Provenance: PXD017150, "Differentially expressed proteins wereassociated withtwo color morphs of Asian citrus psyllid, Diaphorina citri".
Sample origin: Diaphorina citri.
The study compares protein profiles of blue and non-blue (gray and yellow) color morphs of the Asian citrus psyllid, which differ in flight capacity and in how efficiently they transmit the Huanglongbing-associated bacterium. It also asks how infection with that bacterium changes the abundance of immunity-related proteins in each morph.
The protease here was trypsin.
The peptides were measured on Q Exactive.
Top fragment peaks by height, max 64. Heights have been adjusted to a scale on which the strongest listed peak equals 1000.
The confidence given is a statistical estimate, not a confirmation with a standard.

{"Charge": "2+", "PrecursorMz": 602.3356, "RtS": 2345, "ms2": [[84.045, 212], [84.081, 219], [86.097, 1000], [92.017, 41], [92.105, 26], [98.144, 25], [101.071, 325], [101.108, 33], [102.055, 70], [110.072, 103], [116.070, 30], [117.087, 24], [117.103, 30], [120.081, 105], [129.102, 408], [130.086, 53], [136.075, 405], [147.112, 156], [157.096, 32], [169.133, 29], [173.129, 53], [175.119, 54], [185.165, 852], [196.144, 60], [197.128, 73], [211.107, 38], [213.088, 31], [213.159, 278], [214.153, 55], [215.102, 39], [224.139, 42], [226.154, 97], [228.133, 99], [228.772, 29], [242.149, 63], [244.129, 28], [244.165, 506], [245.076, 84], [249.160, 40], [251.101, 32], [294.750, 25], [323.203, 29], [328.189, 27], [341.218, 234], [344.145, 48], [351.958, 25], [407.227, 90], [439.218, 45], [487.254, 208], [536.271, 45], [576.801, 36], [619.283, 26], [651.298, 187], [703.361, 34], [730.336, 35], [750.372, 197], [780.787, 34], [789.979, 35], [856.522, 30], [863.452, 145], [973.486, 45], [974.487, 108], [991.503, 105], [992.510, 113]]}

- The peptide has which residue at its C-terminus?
  Residue: lysine (K).

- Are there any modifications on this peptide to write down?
  No modification to report.

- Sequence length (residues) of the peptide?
  Residues: 10.

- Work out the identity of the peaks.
  Imm-L/I = 86.097, a2+ = 185.165, y2+ = 244.165, y1-H2O+ = 129.102, Imm-Y = 136.075, Imm-Q = 101.071, b2+ = 213.159, b3+ = 341.218, Imm-K-NH3 = 84.081, Imm-E-H2O = 84.045, y8-H2O++ = 487.254, y6+ = 750.372, y5+ = 651.298, y1+ = 147.112, y7+ = 863.452, y8+ isotope = 992.510, y8-NH3+ = 974.487, y8+ = 991.503, VQ internal = 228.133, y2-H2O+ = 226.154, y3+ = 407.227, DE internal = 245.076, Imm-E = 102.055, QL internal = 242.149, QL-CO internal = 214.153, y1-NH3+ = 130.086, VDE internal = 344.145, y4+ = 536.271, VD internal = 215.102, Imm-K = 101.108, LVD internal = 328.189

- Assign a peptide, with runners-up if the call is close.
  1. LVQLVDEYPK [99%]

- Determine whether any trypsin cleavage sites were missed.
  No.

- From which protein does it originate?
  60S acidic ribosomal protein P0 (LOC103505561, A0A1S3CUK5), residues 17 to 26.

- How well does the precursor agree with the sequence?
  The calculated m/z equals 602.3346; accordingly, the error equals +1.6 ppm.